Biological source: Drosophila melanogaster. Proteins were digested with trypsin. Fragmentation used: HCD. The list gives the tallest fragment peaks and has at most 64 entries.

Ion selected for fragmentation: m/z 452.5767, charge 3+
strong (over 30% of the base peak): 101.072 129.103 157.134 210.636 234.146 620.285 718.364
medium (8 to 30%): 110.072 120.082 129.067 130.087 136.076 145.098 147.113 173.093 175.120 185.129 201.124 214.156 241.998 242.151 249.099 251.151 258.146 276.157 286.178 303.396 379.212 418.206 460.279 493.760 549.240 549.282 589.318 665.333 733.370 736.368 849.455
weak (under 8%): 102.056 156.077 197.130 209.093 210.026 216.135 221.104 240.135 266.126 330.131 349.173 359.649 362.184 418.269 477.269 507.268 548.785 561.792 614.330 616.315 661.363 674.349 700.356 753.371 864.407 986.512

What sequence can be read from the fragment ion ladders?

Neutral mass 1354.708 Da (precursor m/z 452.5767, 3+).

y ladder (C-terminus first), start = water + proton (19.018):
y1 147.113: +128.095 = K
y2 234.146: +87.033 = S
y3 349.173: +115.027 = D
y4 477.269: +128.096 = K
y6 665.333: +188.064 = a mass that would fit G + M, or S + T
y7 736.368: +71.035 = A
y8 849.455: +113.087 = L/I
y9 986.512: +137.057 = H
Delta mass, final y ion to intact peptide (MH+): 369.20 = a stretch that the mass alone does not identify

b series, read from the N-terminus, beginning at a proton (1.007):
b? 129.067: +128.060 = a mass that would fit Q, or A + G
b? 242.151: +113.084 = L/I
b? 507.268: +265.117 = a mass that would fit H + Q

Between the cleavages of b 242.151 and y 986.512, by the precursor mass: 128.06 = Q

From these steps alone: <gap 128.060>LQHLA<gap 188.064>KDSK. I and L are not distinguished.

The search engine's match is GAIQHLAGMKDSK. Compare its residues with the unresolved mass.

GA weighs 128.059, for the gap of 128.060.
GM weighs 188.062, for the gap of 188.064.
Total: 1354.703 Da calculated, 1354.708 Da from the precursor.

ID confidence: firm, 99%
Interpreted peaks:
129.103 y1-H2O
718.364 y7-H2O
234.146 y2
101.072 a2
736.368 y7
110.072 H immonium
147.113 y1
849.455 y8
665.333 y6
129.067 b2
130.087 y1-NH3
493.760 y9++
379.212 int. IQH
242.151 b3
549.282 y10-NH3++
214.156 a3
561.792 b11++
349.173 y3
986.512 y9
548.785 y10-H2O++
614.330 y11++
477.269 y4
216.135 y2-H2O
507.268 b5